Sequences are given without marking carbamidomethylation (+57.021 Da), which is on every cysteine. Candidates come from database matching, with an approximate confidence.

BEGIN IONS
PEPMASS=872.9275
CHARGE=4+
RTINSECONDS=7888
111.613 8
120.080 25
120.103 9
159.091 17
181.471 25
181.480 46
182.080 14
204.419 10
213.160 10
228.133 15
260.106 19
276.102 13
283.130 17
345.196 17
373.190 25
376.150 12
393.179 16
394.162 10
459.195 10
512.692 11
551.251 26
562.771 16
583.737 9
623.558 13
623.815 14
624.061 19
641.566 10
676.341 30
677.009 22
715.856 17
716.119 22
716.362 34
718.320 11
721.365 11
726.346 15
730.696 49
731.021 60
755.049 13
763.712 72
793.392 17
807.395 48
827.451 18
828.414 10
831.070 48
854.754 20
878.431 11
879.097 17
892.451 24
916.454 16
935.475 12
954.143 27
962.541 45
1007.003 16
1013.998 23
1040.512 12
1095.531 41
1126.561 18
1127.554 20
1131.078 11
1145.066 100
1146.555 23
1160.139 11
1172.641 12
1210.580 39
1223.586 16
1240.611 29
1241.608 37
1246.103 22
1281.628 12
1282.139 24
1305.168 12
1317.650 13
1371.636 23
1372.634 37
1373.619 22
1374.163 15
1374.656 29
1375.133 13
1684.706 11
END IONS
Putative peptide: RCPHPLTFDVNNPLHLDYVMAAANLFAQTY (0.99)
Modified residues: only the fixed ones; Precursor mass error: +0.1 ppm; Backbone bonds with an ion: 16 of 29; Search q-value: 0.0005; Species: Homo sapiens; Termini: one end was not made by the enzyme
Identified fragments: 120.080 -> imm F; 182.080 -> y1; 228.133 -> NL internal; 283.130 -> y2; 373.190 -> VMAA internal; 393.179 -> y3-H2O; 394.162 -> y3-NH3; 551.251 -> b4; 562.771 -> b9²⁺; 676.341 -> b17³⁺; 726.346 -> b12²⁺; 730.696 -> b18³⁺; 763.712 -> b19³⁺; 807.395 -> b20³⁺; 831.070 -> b21³⁺; 854.754 -> b22³⁺; 878.431 -> b23³⁺; 916.454 -> b24³⁺; 954.143 -> b25³⁺; 1013.998 -> b17²⁺; 1095.531 -> b18²⁺; 1145.066 -> b19²⁺; 1210.580 -> b20²⁺; 1223.586 -> b10; 1240.611 -> y22²⁺; 1246.103 -> b21²⁺; 1281.628 -> b22²⁺; 1282.139 -> b22²⁺ iso1; 1374.163 -> b24²⁺; 1374.656 -> b24²⁺ iso1

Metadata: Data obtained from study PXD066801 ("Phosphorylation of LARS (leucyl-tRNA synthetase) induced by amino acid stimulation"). Sample from Homo sapiens. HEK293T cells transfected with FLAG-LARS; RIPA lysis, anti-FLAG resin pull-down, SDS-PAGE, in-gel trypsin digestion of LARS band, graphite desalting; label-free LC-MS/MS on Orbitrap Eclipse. Peptides were generated by digestion with trypsin. Note that the instrument was Orbitrap Eclipse.